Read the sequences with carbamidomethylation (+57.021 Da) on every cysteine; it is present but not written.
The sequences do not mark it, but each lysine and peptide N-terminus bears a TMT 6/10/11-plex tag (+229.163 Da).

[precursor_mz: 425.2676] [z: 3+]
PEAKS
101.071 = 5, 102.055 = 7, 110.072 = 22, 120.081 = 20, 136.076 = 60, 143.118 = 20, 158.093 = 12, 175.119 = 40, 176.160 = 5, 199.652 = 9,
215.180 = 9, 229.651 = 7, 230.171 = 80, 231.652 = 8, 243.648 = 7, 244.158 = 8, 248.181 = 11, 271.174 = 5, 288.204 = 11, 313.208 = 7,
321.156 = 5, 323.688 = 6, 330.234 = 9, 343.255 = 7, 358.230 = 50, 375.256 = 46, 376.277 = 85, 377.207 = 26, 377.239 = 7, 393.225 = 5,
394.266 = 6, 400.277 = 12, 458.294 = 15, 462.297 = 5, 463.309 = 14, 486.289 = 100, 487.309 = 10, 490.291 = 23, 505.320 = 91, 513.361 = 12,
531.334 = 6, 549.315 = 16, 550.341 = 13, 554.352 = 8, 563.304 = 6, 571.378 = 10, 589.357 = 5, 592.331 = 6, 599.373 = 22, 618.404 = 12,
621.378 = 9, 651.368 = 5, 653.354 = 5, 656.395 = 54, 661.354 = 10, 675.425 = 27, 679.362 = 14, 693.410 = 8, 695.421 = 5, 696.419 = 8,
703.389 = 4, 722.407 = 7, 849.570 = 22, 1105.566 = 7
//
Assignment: QQLGIEK
Posterior probability: 0.50
Also possible: QQLGLEK (confidence 0.50)
Neutral mass: 1272.781 Da
Fragment assignments (first sequence): y1 at 376.277, y2 at 505.320, y3 at 618.404, y4 at 675.425, b1 at 358.230, b2 at 486.289, b3 at 599.373, b4 at 656.395, y2-H2O at 487.309, y2-H2O++ at 244.158, a1 at 330.234, a2 at 458.294, a3 at 571.378, imm. Q at 101.071, imm. E at 102.055, cleaved tag at 230.171

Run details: The sample comes from Homo sapiens. Sample details: strain: iPSC line with NKX2-1 GFP and SFTPC tdTomato reporters; material: iPSC-derived alveolar epithelial type 2 cells; genotype: doxycycline-inducible KRAS G12D in AAVS1; extract: whole proteome; tmt mix: doxycycline vs vehicle. Enzyme used for proteolysis: trypsin. The instrument in this experiment was Q Exactive HF-X. Peaks come from MaxQuant's processed lists, in which most multiply charged fragments are given as 1+.